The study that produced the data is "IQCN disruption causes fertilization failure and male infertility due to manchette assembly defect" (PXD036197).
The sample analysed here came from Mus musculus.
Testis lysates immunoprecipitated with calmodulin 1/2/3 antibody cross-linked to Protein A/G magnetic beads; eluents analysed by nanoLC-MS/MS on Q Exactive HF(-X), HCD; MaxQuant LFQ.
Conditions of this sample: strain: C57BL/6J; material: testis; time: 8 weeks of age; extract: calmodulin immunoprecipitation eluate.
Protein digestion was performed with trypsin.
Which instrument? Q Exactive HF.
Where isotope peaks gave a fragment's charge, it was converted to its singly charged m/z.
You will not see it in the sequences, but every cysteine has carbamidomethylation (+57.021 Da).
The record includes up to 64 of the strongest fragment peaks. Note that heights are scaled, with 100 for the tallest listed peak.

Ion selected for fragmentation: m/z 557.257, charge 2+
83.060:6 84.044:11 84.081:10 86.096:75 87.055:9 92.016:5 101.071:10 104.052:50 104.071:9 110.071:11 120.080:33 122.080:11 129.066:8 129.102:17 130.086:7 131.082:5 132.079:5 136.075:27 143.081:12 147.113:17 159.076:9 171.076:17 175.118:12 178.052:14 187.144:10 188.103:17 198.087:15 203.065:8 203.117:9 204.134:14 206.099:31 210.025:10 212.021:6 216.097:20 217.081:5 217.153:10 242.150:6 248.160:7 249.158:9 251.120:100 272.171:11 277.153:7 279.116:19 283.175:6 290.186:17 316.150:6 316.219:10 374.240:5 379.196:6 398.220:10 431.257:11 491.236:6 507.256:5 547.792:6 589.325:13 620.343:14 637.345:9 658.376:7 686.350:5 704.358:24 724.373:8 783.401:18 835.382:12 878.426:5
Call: MFMDSAGGLGK (very high)
Modified residues: none
Cleavages seen: 7 of 10
Source protein: Erlin-2 (Erlin2, Q8BFZ9)
Taxon: Mus musculus
Interpreted peaks: immonium K-NH3 (84.081), immonium L/I (86.096), AG-CO internal (101.071), immonium M (104.052), immonium F (120.080), AG internal (129.066), y1-H2O (129.102), y1-NH3 (130.086), SA-CO internal (131.082), y1 (147.113), SA internal (159.076), SAG-H2O internal (198.087), DS internal (203.065), y2 (204.134), SAG internal (216.097), a2 (251.120), b2 (279.116), y4 (374.240), y5 (431.257), y7 (589.325), y8-H2O (686.350), y8 (704.358), y9 (835.382)